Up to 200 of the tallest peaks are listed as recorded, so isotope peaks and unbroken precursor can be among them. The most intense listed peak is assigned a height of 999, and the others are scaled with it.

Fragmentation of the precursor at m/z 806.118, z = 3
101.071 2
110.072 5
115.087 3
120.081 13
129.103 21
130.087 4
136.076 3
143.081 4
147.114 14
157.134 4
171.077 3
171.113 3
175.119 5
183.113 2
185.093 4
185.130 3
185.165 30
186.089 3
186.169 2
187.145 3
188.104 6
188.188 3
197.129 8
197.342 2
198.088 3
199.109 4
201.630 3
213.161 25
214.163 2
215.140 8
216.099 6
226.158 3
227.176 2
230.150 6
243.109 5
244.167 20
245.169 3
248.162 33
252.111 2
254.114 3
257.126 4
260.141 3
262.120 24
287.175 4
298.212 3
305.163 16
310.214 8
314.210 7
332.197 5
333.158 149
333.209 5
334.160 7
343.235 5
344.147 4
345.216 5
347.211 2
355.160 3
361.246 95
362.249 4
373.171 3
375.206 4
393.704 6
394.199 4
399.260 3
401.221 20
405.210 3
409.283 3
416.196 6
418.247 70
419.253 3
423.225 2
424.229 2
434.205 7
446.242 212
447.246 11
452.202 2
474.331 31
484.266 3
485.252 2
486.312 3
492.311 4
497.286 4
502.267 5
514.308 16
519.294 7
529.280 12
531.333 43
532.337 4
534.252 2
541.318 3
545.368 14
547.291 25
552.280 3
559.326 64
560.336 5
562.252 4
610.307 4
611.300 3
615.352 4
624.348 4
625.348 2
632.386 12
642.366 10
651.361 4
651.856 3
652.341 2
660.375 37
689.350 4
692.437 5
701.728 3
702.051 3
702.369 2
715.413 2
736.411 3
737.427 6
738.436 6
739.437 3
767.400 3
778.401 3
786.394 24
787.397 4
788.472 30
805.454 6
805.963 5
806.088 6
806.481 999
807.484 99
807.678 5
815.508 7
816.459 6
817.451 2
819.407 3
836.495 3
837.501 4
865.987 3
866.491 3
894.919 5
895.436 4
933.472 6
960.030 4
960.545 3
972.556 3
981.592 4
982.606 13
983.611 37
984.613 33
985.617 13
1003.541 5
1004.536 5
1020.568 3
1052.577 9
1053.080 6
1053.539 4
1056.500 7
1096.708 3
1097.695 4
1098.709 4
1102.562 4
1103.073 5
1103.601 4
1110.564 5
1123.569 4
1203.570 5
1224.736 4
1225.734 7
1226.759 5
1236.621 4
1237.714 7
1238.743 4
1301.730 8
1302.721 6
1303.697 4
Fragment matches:
y1: 147.114
y2: 244.167
y3: 345.216
y7: 815.508
y11: 1301.730
y11 2+: 651.361
y12 2+: 715.413
y14 2+: 816.459
y15 2+: 865.987
y17 2+: 960.030
y18 2+: 1003.541
b2: 213.161
b3: 314.210
y1-H2O: 129.103
y1-NH3: 130.087
y2-H2O: 226.158
y11-H2O 2+: 642.366
a2: 185.165
Imm-F: 120.081
a2 iso1: 186.169
b2 iso1: 214.163
y2 iso1: 245.169
y11 2+ iso1: 651.856
y15 2+ iso1: 866.491
Possible peptides:
1. VITPSSTVAMKPM(+15.99)ELPFIITPK, probability 0.85
Molecular formula: C111H186N24O31S2
Intensity explained: 7%
Backbone bonds with an ion: 12 of 21
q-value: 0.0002
Looks chimeric with: NTMGLIHNLEM(+15.99)NTFPHFTER (3+, m/z 806.72): y1 175.119, b2 216.099, y3 405.210, y4 552.280, y6 786.394, b10 1123.569

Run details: Sample from Saccharomyces cerevisiae. Conditions of this sample: material: mitochondria; genotype: wild type; method: Orbitrap Exploris 480, DDA positive mode. Proteolytic enzyme: trypsin. Fragment ions were generated by HCD.